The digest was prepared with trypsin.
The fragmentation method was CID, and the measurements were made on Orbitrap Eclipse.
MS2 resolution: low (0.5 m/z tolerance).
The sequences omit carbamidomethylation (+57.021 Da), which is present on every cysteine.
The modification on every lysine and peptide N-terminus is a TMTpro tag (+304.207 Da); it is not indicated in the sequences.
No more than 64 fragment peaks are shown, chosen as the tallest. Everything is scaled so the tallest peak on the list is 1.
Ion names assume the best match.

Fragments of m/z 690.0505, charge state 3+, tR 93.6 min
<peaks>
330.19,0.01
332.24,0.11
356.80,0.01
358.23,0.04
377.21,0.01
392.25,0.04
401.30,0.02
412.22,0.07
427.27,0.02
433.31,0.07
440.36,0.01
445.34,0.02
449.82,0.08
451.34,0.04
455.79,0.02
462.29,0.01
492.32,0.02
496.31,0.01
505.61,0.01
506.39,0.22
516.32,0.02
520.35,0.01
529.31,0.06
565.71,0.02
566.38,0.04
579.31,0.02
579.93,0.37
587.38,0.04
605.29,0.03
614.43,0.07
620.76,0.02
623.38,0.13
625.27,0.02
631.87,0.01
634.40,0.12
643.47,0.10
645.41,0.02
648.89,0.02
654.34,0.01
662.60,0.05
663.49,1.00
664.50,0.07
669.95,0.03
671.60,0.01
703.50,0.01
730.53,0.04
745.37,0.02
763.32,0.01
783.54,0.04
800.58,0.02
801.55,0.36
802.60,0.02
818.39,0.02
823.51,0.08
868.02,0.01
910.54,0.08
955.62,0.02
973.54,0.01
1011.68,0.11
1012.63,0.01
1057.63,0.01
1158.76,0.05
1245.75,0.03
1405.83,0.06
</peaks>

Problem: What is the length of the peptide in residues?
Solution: The peptide is 13 residues long.

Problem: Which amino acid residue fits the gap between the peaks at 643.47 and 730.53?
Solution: The interval measures 87.06 and matches serine (S), residue mass 87.03.

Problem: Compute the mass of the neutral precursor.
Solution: The expression (m/z − 1.00728) × 3 evaluates to 2067.130 Da.

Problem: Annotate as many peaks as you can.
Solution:
451.34 → y1
566.38 → y2
663.49 → y3
332.24 → y3++
823.51 → y4
412.22 → y4++
910.54 → y5
455.79 → y5++
1057.63 → y6
529.31 → y6++
634.40 → y8++
669.95 → y9++
433.31 → b1
643.47 → b3
730.53 → b4
801.55 → b5
449.82 → b6++
1011.68 → b7
506.39 → b7++
1158.76 → b8
579.93 → b8++
1245.75 → b9
623.38 → b9++
1405.83 → b10
783.54 → b5-H2O
614.43 → b9-H2O++
800.58 → b12-H2O++
664.50 → y3 iso1
802.60 → b5 iso1
1012.63 → b7 iso1

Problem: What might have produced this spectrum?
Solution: QPISAPLFSCPDK, probability 99%

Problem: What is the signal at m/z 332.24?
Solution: You are looking at y3++ at m/z 332.24, which corresponds to the last 3 residues (PDK), charge 2+.

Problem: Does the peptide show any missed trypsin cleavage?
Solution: None present.